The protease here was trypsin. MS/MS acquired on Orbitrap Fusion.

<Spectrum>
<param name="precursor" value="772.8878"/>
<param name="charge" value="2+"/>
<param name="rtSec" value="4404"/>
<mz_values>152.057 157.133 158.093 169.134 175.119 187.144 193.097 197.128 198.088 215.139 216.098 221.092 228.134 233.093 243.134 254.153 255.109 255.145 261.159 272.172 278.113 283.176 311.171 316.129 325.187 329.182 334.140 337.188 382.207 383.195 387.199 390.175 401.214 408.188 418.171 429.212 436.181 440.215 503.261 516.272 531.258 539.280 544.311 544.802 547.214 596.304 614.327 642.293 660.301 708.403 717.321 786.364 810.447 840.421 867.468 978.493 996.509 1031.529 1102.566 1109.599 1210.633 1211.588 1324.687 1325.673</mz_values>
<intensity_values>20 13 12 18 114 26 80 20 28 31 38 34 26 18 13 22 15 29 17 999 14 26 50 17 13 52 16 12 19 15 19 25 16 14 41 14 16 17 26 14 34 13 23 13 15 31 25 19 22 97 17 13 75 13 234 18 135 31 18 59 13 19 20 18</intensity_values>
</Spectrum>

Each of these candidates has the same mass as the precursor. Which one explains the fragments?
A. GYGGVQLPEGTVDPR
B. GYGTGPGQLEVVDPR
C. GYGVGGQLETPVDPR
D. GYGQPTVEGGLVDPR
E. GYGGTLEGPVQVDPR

GYGGTLEGPVQVDPR, choice E. Matched fragment ions of the b and y series: 7 for A, 8 for B, 6 for C, 6 for D and 13 for E.

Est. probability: 99%
Ion assignments: y1-NH3 158.093, internal PV-CO 169.134, y1 175.119, internal TL-CO 187.144, a2 193.097, internal PV 197.128, internal GGT-H2O 198.088, internal TL 215.139, internal GGT 216.098, b2 221.092, internal VQ 228.134, internal LE 243.134, y2-NH3 255.145, y2 272.172, b3 278.113, internal PVQ 325.187, internal GGTL 329.182, internal GPVQ 382.207, internal EGPV 383.195, y3 387.199, a5 408.188, b5-H2O 418.171, b5 436.181, internal QVDP 440.215, b6-H2O 531.258, internal PVQVD 539.280, y5 614.327, b7-H2O 660.301, b8-H2O 717.321, y7 810.447, y8 867.468, y9-H2O 978.493, y9 996.509, y10 1109.599, y11 1210.633, y13 1324.687